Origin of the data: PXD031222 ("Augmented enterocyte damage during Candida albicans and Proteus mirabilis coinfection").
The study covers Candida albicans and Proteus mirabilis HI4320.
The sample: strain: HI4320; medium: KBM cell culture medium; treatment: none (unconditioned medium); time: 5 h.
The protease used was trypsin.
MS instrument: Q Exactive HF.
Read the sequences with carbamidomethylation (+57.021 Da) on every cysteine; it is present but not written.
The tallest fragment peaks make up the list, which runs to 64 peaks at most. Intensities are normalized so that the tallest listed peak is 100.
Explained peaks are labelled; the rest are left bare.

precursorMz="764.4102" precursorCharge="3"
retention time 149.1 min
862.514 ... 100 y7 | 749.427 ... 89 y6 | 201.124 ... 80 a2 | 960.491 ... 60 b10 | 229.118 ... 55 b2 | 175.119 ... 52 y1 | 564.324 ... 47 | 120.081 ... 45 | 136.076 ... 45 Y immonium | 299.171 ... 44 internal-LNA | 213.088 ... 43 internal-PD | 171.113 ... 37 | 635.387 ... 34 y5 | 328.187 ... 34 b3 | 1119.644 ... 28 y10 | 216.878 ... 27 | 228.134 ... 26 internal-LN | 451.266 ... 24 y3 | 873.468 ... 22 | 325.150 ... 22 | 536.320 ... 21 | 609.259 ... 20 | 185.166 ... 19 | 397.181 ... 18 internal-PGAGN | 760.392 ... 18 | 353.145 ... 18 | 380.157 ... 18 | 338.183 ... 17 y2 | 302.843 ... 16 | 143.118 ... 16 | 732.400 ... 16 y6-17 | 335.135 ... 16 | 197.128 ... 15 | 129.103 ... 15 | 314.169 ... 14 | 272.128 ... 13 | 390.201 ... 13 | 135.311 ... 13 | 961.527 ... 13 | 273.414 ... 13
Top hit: DLVVHPGAGNPDGTVLNALLYR, near certain, 99%
Mods: none
Precursor error: +0.8 ppm
Intensity explained: 62%
Bond coverage: 10 of 21
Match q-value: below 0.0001
Protein match: Pseudouridine synthase (rluD, B4EUX4)
Taxon: Proteus mirabilis
Order not fixed by the main ion series: D1-L2, V4-N10, P11-D12, G13-V15, A18-L19